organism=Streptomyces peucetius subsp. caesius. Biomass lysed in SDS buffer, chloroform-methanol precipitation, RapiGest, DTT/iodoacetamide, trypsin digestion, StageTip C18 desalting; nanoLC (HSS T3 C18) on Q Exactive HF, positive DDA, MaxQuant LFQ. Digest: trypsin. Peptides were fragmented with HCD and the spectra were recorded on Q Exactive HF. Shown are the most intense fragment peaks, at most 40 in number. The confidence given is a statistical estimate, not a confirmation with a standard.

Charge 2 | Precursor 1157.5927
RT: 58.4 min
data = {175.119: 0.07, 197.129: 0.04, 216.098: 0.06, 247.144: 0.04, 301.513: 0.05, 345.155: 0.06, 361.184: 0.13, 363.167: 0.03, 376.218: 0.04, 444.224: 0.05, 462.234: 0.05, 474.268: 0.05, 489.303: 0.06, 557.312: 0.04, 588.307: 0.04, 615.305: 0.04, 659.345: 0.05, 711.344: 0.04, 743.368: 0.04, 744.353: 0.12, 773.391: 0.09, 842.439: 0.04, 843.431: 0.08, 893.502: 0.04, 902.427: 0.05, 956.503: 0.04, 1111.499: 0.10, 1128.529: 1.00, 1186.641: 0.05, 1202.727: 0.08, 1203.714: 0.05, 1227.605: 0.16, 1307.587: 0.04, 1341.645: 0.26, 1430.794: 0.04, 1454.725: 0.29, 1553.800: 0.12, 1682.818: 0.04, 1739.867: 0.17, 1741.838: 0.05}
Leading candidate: VFNTLGEVLNVPEENANIGER
Conf.: near certain
PTMs: none; Theoretical neutral mass: 2313.1601 Da; Mass error: +4.6 ppm; Measured neutral mass: 2313.171 Da; Order not shown by the fragments: V1-F2, P12-E13, I18-E20
Matched peaks: y1 = 175.119; VP internal = 197.129; NT internal = 216.098; b2 = 247.144; FNT-H2O internal = 345.155; b3 = 361.184; FNT internal = 363.167; b4-H2O = 444.224; b4 = 462.234; y4 = 474.268; b5-H2O = 557.312; y5 = 588.307; b6-NH3 = 615.305; y6 = 659.345; b7-H2O = 743.368; b7-NH3 = 744.353; y7 = 773.391; b8-H2O = 842.439; b8-NH3 = 843.431; y8 = 902.427; b9-NH3 = 956.503; y10-NH3 = 1111.499; y10 = 1128.529; b11 = 1186.641; y11 = 1227.605; y12 = 1341.645; y13 = 1454.725; y14 = 1553.800; y15 = 1682.818; y16 = 1739.867